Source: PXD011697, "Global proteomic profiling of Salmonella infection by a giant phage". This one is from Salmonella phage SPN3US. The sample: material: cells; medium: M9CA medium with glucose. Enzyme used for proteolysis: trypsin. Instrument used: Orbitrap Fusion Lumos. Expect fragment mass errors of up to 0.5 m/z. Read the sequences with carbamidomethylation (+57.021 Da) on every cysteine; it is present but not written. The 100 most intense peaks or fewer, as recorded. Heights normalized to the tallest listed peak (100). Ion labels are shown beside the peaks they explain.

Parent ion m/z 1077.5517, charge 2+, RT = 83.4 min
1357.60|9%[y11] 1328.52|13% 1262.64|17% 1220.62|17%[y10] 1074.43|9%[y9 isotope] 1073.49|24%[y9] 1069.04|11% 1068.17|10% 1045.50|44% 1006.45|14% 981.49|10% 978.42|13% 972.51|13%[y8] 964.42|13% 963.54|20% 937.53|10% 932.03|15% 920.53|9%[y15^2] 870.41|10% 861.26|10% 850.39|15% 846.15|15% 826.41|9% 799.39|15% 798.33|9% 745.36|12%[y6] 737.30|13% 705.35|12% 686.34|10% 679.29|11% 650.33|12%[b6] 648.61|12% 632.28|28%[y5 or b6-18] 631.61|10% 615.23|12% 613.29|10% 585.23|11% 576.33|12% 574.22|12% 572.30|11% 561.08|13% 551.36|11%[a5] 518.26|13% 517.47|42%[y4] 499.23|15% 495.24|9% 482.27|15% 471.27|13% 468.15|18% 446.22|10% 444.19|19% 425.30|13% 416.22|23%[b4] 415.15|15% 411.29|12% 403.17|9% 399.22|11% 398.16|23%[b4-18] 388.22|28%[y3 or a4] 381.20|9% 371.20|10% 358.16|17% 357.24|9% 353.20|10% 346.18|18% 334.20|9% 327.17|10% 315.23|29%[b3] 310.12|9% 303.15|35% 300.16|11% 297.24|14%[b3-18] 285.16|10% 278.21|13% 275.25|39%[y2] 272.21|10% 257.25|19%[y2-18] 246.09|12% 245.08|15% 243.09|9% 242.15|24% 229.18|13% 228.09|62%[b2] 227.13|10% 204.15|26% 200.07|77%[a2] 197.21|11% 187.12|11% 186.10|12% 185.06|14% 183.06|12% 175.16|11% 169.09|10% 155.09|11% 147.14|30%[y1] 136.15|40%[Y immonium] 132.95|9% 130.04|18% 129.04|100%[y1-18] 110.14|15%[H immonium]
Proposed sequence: NISTYAM[Oxidation]HFTNLLDELKK
Confidence: 99%
Not ruled out: n/a
PTMs: oxidation on M7
Formula: C96H152N24O30S
Calculated monoisotopic mass: 2153.0827 Da
Cleavages seen: 12 of 17
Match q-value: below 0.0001
Species: Salmonella phage
Precursor neutral mass: 2153.089 Da
Stretches of unproven order: N1-I2, Y5-A6, N11-L12, L13-D14, E15-L16